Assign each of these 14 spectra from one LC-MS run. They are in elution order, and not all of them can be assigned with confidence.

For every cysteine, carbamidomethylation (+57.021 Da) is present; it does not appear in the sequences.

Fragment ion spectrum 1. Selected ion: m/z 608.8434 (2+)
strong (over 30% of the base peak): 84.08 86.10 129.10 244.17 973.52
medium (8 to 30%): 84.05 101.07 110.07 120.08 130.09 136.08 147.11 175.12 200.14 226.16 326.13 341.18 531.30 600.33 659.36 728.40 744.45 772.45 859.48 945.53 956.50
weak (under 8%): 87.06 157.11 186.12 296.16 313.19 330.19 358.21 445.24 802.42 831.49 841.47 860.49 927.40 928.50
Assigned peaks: 147.11 [y1] | 244.17 [y2] | 358.21 [y3] | 445.24 [y4] | 531.30 [b4] | 659.36 [b5] | 330.19 [b5(2+)] | 772.45 [b6] | 859.48 [b7] | 973.52 [b8] | 129.10 [y1-H2O] | 130.09 [y1-NH3] | 226.16 [y2-H2O] | 341.18 [y3-NH3] | 841.47 [b7-H2O] | 956.50 [b8-NH3] | 744.45 [a6] | 831.49 [a7] | 945.53 [a8] | 600.33 [parent-NH3(2+)] | 84.05 [Imm-Q-NH3] | 84.08 [Imm-K-NH3] | 86.10 [Imm-L/I] | 87.06 [Imm-N] | 101.07 [Imm-Q] | 120.08 [Imm-F]
Proposed sequence: RFQVQLSNPK, 0.99
Precursor error: -0.1 ppm; Bonds covered: 6 of 9; Protein: Integrin beta-4 (Itgb4, A2A863)

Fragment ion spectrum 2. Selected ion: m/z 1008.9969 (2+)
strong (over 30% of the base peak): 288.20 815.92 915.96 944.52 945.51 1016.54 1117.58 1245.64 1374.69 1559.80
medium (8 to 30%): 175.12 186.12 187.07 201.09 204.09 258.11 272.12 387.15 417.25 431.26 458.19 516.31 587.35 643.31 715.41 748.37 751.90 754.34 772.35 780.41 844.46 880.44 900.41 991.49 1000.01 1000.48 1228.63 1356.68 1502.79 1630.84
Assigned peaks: 175.12 [y1] | 288.20 [y2] | 417.25 [y3] | 516.31 [y4] | 587.35 [y5] | 715.41 [y6] | 844.46 [y7] | 945.51 [y8] | 1016.54 [y9] | 1117.58 [y10] | 1245.64 [y11] | 1374.69 [y12] | 1502.79 [y13] | 751.90 [y13(2+)] | 1559.80 [y14] | 780.41 [y14(2+)] | 1630.84 [y15] | 815.92 [y15(2+)] | 880.44 [y16(2+)] | 915.96 [y17(2+)] | 187.07 [b2] | 258.11 [b3] | 387.15 [b4] | 458.19 [b5] | 643.31 [b7] | 772.35 [b8] | 900.41 [b9] | 1356.68 [y12-H2O] | 754.34 [b8-H2O] | 1000.48 [parent-NH3(2+)] | 186.12 [internal GK] | 201.09 [internal AE] | 272.12 [internal AEA]
Proposed sequence: ADAEAGKEQTATEQAVEIR, 0.99
Precursor error: +1.6 ppm; Bonds covered: 17 of 18; Protein: Apolipoprotein B receptor (Apobr, Q8VBT6)

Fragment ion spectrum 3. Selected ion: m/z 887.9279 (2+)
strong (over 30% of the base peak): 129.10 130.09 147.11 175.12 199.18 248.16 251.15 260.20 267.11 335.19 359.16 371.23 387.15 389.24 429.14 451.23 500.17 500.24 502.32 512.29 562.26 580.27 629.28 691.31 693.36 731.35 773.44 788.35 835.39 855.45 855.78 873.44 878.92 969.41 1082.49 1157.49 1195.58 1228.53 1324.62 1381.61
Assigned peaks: 147.11 [y1] | 248.16 [y2] | 335.19 [y3] | 969.41 [y8] | 1082.49 [y9] | 1195.58 [y10] | 1324.62 [y11] | 731.35 [y12(2+)] | 451.23 [b4] | 580.27 [b5] | 693.36 [b6] | 129.10 [y1-H2O] | 130.09 [y1-NH3] | 562.26 [b5-H2O] | 878.92 [parent-H2O(2+)]
Proposed sequence: EALHELLCCTNVSTK, 0.99
Precursor error: +1.3 ppm; Bonds covered: 8 of 14; Protein: Integrator complex subunit 4 (Ints4, Q8CIM8)

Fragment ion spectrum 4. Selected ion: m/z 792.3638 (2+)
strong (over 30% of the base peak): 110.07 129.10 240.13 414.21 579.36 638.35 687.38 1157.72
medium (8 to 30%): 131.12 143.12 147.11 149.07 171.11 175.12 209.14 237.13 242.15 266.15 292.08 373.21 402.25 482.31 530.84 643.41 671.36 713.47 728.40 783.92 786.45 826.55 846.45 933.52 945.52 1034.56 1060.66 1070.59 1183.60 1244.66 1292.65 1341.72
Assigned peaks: 175.12 [y1] | 687.38 [y6] | 786.45 [y7] | 933.52 [y8] | 1034.56 [y9] | 1292.65 [y11] | 292.08 [b2]
Proposed sequence: MCEETFVPSQSLR, 0.90
Precursor error: +0.7 ppm; Bonds covered: 6 of 12; Protein: Paternally-expressed gene 3 protein (Peg3, Q3URU2)

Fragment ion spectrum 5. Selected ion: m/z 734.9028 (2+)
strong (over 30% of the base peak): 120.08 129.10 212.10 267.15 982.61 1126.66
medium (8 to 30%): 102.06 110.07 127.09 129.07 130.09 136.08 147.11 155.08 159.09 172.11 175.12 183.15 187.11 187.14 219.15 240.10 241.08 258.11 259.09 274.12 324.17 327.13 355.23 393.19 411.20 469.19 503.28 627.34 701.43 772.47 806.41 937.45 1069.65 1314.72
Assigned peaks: 175.12 [y1] | 701.43 [y7] | 772.47 [y8] | 982.61 [y10] | 1069.65 [y11] | 1126.66 [y12] | 1314.72 [y14] | 155.08 [b2] | 212.10 [b3] | 469.19 [b6-H2O] | 127.09 [a2]
Proposed sequence: GPGMGSPLASVAVVAR, 0.99
Precursor error: +2.9 ppm; Bonds covered: 8 of 15; Protein: N(6)-L-threonylcarbamoyladenine synthase (Osgep, A0A0R4J1Y3)

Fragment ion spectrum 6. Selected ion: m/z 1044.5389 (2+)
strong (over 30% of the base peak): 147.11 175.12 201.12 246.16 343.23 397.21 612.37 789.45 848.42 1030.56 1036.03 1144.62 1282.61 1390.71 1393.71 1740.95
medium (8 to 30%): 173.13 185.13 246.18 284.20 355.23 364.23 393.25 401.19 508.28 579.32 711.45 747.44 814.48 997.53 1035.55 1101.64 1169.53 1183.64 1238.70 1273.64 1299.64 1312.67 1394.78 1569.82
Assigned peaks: 147.11 [y1] | 246.18 [y2] | 393.25 [y3] | 508.28 [y4] | 579.32 [y5] | 789.45 [y7] | 1101.64 [y10] | 1238.70 [y11] | 1299.64 [b12] | 848.42 [b16(2+)] | 1169.53 [b11-NH3] | 1282.61 [b12-NH3] | 1035.55 [parent-H2O(2+)] | 1036.03 [parent-NH3(2+)] | 397.21 [internal PLAD]
Proposed sequence: QATSYGIEHAQLPLADFVK, 0.90
Precursor error: -2.6 ppm; Bonds covered: 8 of 18; Protein: tRNA methyltransferase 10 homolog A (Trmt10a, Q8C1Z8)

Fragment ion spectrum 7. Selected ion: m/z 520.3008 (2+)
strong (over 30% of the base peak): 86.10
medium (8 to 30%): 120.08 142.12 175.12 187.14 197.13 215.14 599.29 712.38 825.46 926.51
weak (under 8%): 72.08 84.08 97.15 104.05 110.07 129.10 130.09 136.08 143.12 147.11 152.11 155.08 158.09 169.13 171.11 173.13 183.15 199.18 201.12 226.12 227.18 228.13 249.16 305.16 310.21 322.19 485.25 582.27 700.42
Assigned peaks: 175.12 [y1] | 322.19 [y2] | 485.25 [y3] | 599.29 [y4] | 712.38 [y5] | 825.46 [y6] | 926.51 [y7] | 215.14 [b2] | 158.09 [y1-NH3] | 305.16 [y2-NH3] | 582.27 [y4-NH3] | 197.13 [b2-H2O] | 310.21 [b3-H2O] | 187.14 [a2] | 199.18 [internal LL-CO] | 227.18 [internal LL] | 228.13 [internal LN] | 86.10 [Imm-L/I] | 120.08 [Imm-F] | 136.08 [Imm-Y]
Proposed sequence: ITLLNYFR, 0.99
Precursor error: +0.8 ppm; Bonds covered: 7 of 7; Protein: Serine/threonine-protein kinase PLK1 (Plk1, Q07832)

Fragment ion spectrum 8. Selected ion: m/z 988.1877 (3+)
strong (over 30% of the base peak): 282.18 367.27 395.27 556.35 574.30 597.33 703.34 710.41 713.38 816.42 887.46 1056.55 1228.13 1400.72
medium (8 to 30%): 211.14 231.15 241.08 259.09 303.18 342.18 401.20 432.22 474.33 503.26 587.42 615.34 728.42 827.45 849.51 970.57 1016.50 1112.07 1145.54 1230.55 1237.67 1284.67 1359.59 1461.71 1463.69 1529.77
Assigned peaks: 713.38 [y7] | 1056.55 [y10] | 342.18 [b4]
Proposed sequence: VGGQPVTFLVDTGAQHSVLTQNPGPLSDK, 0.60; else something unlisted, 0.40

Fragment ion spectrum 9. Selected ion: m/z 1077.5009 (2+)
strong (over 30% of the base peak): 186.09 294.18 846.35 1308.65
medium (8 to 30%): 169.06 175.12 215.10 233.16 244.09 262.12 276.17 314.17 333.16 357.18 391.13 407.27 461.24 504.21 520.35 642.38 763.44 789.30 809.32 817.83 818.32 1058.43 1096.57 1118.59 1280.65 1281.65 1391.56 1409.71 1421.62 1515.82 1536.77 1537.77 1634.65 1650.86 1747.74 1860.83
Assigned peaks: 294.18 [y2] | 407.27 [y3] | 520.35 [y4] | 763.44 [y6] | 1096.57 [y9] | 1308.65 [y11] | 186.09 [b2] | 333.16 [b3] | 846.35 [b7] | 1058.43 [b9] | 1391.56 [b12] | 1634.65 [b14] | 817.83 [b14(2+)] | 1747.74 [b15] | 1860.83 [b16] | 276.17 [y2-H2O] | 169.06 [b2-NH3] | 809.32 [b14-NH3(2+)] | 244.09 [internal NE] | 262.12 [internal FN] | 357.18 [internal NEL]
Proposed sequence: GQFNFDHPDAFDNELIFK, 0.90
Precursor error: +0.8 ppm; Bonds covered: 8 of 17; Protein: Uridine-cytidine kinase 2 (Uck2, Q99PM9)

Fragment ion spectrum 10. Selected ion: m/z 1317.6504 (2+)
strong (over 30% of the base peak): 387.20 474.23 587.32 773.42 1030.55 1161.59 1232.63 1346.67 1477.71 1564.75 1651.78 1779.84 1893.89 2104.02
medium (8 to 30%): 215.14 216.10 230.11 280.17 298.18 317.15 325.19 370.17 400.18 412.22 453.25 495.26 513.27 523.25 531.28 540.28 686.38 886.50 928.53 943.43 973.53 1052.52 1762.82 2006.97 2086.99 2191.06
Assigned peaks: 387.20 [y3] | 474.23 [y4] | 587.32 [y5] | 686.38 [y6] | 773.42 [y7] | 886.50 [y8] | 973.53 [y9] | 1030.55 [y10] | 1161.59 [y11] | 1232.63 [y12] | 1346.67 [y13] | 1477.71 [y14] | 1564.75 [y15] | 1651.78 [y16] | 1779.84 [y17] | 1893.89 [y18] | 2006.97 [y19] | 2104.02 [y20] | 1052.52 [y20(2+)] | 2191.06 [y21] | 215.14 [b2] | 531.28 [b5] | 370.17 [y3-NH3] | 1762.82 [y17-NH3] | 2086.99 [y20-NH3] | 298.18 [b3-H2O] | 513.27 [b5-H2O] | 216.10 [internal QS] | 230.11 [internal TQ] | 317.15 [internal TQS] | 325.19 [internal PLN] | 412.22 [internal SPLN] | 453.25 [internal PLNQ] | 540.28 [internal PLNQS]
Proposed sequence: ITTQSPLNQSSMNAMGSLSVLSPDR, 0.99
Precursor error: +2.8 ppm; Bonds covered: 20 of 24; Protein: Stalled ribosome sensor GCN1 (Gcn1, E9PVA8)

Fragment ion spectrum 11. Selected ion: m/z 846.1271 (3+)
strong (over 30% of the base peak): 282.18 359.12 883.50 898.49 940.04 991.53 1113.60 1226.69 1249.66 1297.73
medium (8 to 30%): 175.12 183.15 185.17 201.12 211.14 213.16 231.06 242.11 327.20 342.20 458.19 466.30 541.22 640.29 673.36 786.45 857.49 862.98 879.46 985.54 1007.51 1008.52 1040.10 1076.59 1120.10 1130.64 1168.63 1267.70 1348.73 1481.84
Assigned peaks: 1130.64 [y11] | 1267.70 [y12] | 1481.84 [y14] | 883.50 [y18(2+)] | 940.04 [y19(2+)] | 1040.10 [y21(2+)] | 231.06 [b2] | 359.12 [b3] | 458.19 [b4] | 541.22 [b5-H2O] | 640.29 [b6-H2O] | 327.20 [internal ALAA]
Proposed sequence: DDQVTVIGAGVTLHEALAAAESLKK, 0.90
Precursor error: +2.0 ppm; Bonds covered: 8 of 24; Protein: Transketolase (Tkt, P40142)

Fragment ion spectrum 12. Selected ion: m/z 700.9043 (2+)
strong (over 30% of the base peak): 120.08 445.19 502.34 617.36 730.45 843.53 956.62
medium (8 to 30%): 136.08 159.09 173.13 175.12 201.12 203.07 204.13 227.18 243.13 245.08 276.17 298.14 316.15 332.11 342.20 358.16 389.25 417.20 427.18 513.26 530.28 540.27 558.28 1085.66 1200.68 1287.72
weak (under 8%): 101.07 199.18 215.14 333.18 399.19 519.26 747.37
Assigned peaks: 175.12 [y1] | 276.17 [y2] | 389.25 [y3] | 502.34 [y4] | 617.36 [y5] | 730.45 [y6] | 843.53 [y7] | 956.62 [y8] | 1085.66 [y9] | 1200.68 [y10] | 1287.72 [y11] | 201.12 [b2] | 316.15 [b3] | 445.19 [b4] | 558.28 [b5] | 298.14 [b3-H2O] | 427.18 [b4-H2O] | 540.27 [b5-H2O] | 173.13 [a2] | 417.20 [a4] | 530.28 [a5] | 199.18 [internal IL-CO] | 203.07 [internal SD] | 215.14 [internal LT] | 227.18 [internal IL] | 243.13 [internal EI] | 245.08 [internal DE] | 332.11 [internal SDE] | 342.20 [internal LID] | 358.16 [internal DEI]
Proposed sequence: LSDEILIDILTR, 0.99
Precursor error: +1.3 ppm; Bonds covered: 11 of 11; Protein: Hexokinase-1 (Hk1, P17710)

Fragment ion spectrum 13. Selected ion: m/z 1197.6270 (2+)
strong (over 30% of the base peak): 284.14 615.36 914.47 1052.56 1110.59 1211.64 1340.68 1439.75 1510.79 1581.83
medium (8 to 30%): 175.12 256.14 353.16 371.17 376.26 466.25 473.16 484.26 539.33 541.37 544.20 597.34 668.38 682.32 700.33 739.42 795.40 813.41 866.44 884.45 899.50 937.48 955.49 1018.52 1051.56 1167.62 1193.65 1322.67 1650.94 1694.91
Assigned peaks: 175.12 [y1] | 615.36 [y5] | 914.47 [y8] | 1110.59 [y10] | 1211.64 [y11] | 1340.68 [y12] | 1439.75 [y13] | 1510.79 [y14] | 1581.83 [y15] | 1694.91 [y16] | 700.33 [b6] | 813.41 [b7] | 884.45 [b8] | 955.49 [b9] | 1322.67 [y12-H2O] | 682.32 [b6-H2O] | 795.40 [b7-H2O] | 866.44 [b8-H2O] | 937.48 [b9-H2O] | 256.14 [internal PW-CO] | 284.14 [internal PW] | 353.16 [internal PWS-H2O] | 371.17 [internal PWS] | 484.26 [internal PWSL] | 597.34 [internal PWSLL] | 668.38 [internal PWSLLA]
Proposed sequence: TDPWSLLAAVETPVPSDLQAQR, 0.90
Precursor error: +7.0 ppm; Bonds covered: 10 of 21

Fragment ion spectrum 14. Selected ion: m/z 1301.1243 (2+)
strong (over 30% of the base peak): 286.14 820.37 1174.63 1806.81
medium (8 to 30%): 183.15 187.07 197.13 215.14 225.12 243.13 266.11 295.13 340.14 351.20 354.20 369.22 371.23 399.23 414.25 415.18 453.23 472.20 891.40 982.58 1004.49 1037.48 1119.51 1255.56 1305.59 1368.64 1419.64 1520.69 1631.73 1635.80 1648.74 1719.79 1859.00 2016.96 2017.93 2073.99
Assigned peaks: 295.13 [y2] | 820.37 [y7] | 891.40 [y8] | 1004.49 [y9] | 1119.51 [y10] | 1305.59 [y11] | 1419.64 [y12] | 1520.69 [y13] | 1648.74 [y14] | 1719.79 [y15] | 1806.81 [y16] | 2016.96 [y18] | 2073.99 [y19] | 1037.48 [y19(2+)] | 286.14 [b3] | 399.23 [b4] | 1631.73 [y14-NH3] | 371.23 [a4] | 187.07 [internal EG] | 215.14 [internal EI-CO] | 225.12 [internal EI-H2O] | 243.13 [internal EI] | 340.14 [internal AHM] | 369.22 [internal PLSA] | 453.23 [internal IAHM]
Proposed sequence: GVEIEGPLSAQTNWDIAHMISGFE, 0.98
Precursor error: +4.7 ppm; Bonds covered: 15 of 23; Protein: Proteasome subunit beta type-4 (Psmb4, P99026)

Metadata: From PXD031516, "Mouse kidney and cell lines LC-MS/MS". Sample source (organism): Mus musculus. Experimental condition: genotype: wild type. Digestion: trypsin. The peptide ions were fragmented by HCD.